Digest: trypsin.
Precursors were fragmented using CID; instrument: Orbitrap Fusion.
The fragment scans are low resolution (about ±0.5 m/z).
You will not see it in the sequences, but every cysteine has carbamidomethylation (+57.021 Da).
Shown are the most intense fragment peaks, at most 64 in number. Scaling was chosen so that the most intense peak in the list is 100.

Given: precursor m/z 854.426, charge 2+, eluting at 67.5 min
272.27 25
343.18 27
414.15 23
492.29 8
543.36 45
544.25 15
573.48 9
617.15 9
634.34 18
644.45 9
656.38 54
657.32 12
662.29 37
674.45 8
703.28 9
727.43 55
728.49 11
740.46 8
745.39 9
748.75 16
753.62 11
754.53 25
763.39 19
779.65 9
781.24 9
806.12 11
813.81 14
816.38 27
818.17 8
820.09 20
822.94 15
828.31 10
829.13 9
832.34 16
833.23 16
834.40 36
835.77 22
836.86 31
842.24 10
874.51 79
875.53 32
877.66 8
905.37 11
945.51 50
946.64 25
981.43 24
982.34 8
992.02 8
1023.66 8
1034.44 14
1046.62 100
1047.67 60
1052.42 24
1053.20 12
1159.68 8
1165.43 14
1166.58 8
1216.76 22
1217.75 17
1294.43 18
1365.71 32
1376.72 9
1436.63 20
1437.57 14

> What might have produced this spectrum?
1) MAECGITAFALEAAPR (0.99)

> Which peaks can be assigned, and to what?
y2 +PR	272.27
y3 +A	343.18
y4 +A	414.15
y5 +E	543.36
y6 +L	656.38
y7 +A	727.43
y8 +F	874.51
y9 +A	945.51
y10 +T	1046.62
y11 +I	1159.68
y12 +G	1216.76
y13 +C	1376.72
y14^2 +E	753.62
b4	492.29
b6 +GI	662.29
b7 +T	763.39
b8 +A	834.40
b9 +F	981.43
b10 +A	1052.42
b11 +L	1165.43
b13 +EA	1365.71
b14 +A	1436.63
b7-H2O	745.39
b8-H2O	816.38
b10-H2O	1034.44
a6	634.34
y5 M+1	544.25
y6 M+1	657.32
y7 M+1	728.49
y8 M+1	875.53
y9 M+1	946.64
b9 M+1	982.34
y10 M+1	1047.67
b11 M+1	1166.58
y12 M+1	1217.75
b14 M+1	1437.57

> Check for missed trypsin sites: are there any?
It has none.

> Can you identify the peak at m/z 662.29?
Ion: b6. m/z: 662.29. Corresponds to the first 6 residues (MAECGI), charge 1+.

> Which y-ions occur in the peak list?
y2, y3, y4, y5, y6, y7, y8, y9, y10, y11, y12, y13 and y14.

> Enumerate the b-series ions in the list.
b4, b6, b7, b8, b9, b10, b11, b13 and b14.